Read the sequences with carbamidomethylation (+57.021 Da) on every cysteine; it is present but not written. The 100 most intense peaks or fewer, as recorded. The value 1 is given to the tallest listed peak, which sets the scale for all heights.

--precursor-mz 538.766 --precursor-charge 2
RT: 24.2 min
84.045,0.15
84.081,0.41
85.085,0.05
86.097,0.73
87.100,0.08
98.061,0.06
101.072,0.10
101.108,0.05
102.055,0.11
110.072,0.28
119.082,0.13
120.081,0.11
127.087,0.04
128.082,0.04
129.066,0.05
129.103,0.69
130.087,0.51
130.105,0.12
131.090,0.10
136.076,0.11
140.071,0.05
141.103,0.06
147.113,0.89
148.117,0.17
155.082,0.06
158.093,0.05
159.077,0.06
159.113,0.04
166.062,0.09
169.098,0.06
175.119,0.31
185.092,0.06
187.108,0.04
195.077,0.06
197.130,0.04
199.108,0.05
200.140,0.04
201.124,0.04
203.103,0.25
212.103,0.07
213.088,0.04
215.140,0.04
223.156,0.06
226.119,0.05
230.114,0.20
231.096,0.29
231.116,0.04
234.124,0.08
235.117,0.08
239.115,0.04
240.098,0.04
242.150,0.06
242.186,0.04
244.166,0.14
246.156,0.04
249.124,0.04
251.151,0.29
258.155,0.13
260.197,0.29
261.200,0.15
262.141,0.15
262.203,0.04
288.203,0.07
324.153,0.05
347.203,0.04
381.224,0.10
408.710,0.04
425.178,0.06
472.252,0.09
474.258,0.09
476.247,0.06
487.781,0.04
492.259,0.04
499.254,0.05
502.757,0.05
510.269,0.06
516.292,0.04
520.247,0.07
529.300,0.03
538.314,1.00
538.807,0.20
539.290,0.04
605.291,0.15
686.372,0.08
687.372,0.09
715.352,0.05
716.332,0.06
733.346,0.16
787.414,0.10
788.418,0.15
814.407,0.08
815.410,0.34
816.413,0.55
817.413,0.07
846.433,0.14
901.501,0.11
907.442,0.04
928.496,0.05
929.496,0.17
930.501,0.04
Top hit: TEIQEETAR [0.99]
PTMs: none
Share of listed intensity explained: 22%
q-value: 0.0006
Protein: Spindle assembly abnormal protein 5 (sas-5, Q20010)
Protein positions: 146-154
Measured neutral mass: 1075.517 Da
Residues the ladder does not order: T1-E2
What each peak is: immonium E-H2O = 84.045 | immonium L/I = 86.097 | immonium L/I M+1 = 87.100 | immonium Q = 101.072 | immonium E = 102.055 | y1-NH3 = 158.093 | y1 = 175.119 | a2 = 203.103 | b2-H2O = 213.088 | y4-NH3++ = 230.114 | b2 = 231.096 | y2 = 246.156 | y3 = 347.203 | y4 = 476.247 | y5 = 605.291 | y6 = 733.346 | y7 = 846.433

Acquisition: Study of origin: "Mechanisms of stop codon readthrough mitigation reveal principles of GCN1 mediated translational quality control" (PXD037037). The study covers Caenorhabditis elegans and Homo sapiens. The protease used was trypsin. The instrument was Q Exactive HF, and the fragmentation method was HCD.